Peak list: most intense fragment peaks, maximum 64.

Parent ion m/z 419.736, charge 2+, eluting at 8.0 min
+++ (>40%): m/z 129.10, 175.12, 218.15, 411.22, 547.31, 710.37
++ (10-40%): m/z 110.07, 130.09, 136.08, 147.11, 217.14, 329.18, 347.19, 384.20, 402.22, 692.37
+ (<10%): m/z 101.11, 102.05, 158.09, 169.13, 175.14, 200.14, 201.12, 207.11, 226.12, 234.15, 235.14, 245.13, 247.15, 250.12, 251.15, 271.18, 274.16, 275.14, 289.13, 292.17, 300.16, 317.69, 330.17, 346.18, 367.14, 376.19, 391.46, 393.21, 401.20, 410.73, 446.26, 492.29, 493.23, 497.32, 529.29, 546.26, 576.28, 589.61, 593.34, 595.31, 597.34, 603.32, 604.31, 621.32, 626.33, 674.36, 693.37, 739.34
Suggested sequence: KYTVEAK
Confidence: 0.90
Chemical formula: C38H63N9O12; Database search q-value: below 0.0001; Organism: Cellulophaga lytica; Observed mass: 837.457 Da
Peak labels: 147.11 [y1], 218.15 [y2], 347.19 [y3], 446.26 [y4], 547.31 [y5], 274.16 [y5 2+], 710.37 [y6], 292.17 [b2], 393.21 [b3], 492.29 [b4], 621.32 [b5], 129.10 [y1-H2O], 130.09 [y1-NH3], 200.14 [y2-H2O], 201.12 [y2-NH3], 329.18 [y3-H2O], 330.17 [y3-NH3], 275.14 [b2-NH3], 376.19 [b3-NH3], 603.32 [b5-H2O], 674.36 [b6-H2O], 101.11 [a1], 410.73 [parent-H2O 2+], 411.22 [parent-NH3 2+], 300.16 [int. VEA], 401.20 [int. TVEA], 493.23 [int. YTVE], 102.05 [immonium E], 136.08 [immonium Y]

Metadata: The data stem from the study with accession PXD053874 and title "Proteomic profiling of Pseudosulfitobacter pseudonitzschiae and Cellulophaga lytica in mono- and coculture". The study covers Cellulophaga lytica and Pseudosulfitobacter pseudonitzschiae. Conditions of this sample: material: cells from agar colonies; medium: RMAR agar (1.2% agar). The peptides result from digestion with trypsin. The mass spectrometer used was Orbitrap Exploris 480, with HCD as the fragmentation method.